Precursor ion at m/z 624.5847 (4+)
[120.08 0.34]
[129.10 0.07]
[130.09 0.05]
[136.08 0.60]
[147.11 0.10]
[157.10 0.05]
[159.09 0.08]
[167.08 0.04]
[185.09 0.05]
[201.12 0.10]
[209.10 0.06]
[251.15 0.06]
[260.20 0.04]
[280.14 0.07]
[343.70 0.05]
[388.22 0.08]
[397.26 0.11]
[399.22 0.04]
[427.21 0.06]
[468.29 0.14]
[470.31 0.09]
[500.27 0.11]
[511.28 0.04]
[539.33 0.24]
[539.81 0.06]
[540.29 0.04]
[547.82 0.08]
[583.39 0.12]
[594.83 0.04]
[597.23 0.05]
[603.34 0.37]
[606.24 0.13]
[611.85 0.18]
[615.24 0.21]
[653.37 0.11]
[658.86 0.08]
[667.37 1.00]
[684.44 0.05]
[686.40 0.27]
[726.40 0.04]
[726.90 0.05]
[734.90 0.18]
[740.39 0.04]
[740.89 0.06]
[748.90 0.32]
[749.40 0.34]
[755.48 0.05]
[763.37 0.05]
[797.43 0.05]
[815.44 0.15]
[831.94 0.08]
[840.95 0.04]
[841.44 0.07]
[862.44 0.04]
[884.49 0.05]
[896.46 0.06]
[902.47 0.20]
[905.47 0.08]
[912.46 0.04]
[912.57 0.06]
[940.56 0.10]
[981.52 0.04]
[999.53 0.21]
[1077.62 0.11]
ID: IRSLLTANAHQQYPSEFAAHLK (almost certain, 99%)
Elemental formula: C112H175N33O32
Bond coverage: 17 of 21
Protein: CLIP-associating protein isoform X1 (LOC113500354, A0A7E5W8E6)
Protein positions: 374-395
Precursor neutral mass: 2494.310 Da
Order taken from the database: I1-L4, N8-A9
Ions assigned: 147.11: y1, 260.20: y2, 397.26: y3, 468.29: y4, 539.33: y5, 686.40: y6, 343.70: y6^2, 815.44: y7, 902.47: y8, 999.53: y9, 500.27: y9^2, 470.31: b4, 583.39: b5, 684.44: b6, 755.48: b7, 940.56: b9, 1077.62: b10, 603.34: b11^2, 667.37: b12^2, 748.90: b13^2, 797.43: b14^2, 840.95: b15^2, 905.47: b16^2, 129.10: y1-18, 130.09: y1-17, 399.22: y7-18^2, 981.52: y9-18, 594.83: b11-17^2, 658.86: b12-17^2, 740.39: b13-17^2, 831.94: b15-18^2, 896.46: b16-18^2, 912.57: a9, 157.10: internal PS-28, 167.08: internal PS-18, 185.09: internal PS, 201.12: internal SL, 209.10: internal AH, 251.15: internal HL, 280.14: internal AAH, 427.21: internal FAAH, 120.08: immonium F, 136.08: immonium Y, 740.89: b13-17^2 M+1, 749.40: b13^2 M+1, 841.44: b15^2 M+1

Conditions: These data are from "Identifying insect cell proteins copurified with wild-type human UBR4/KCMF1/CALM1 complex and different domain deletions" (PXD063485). The sample was obtained from Trichoplusia ni. Conditions of this sample: strain: High Five cells; material: purified recombinant human UBR4/KCMF1/CALM1 complex with copurified insect proteins; extract: HisTrap affinity and size-exclusion purification. Protease: trypsin. Instrument: Orbitrap Exploris 480, HCD.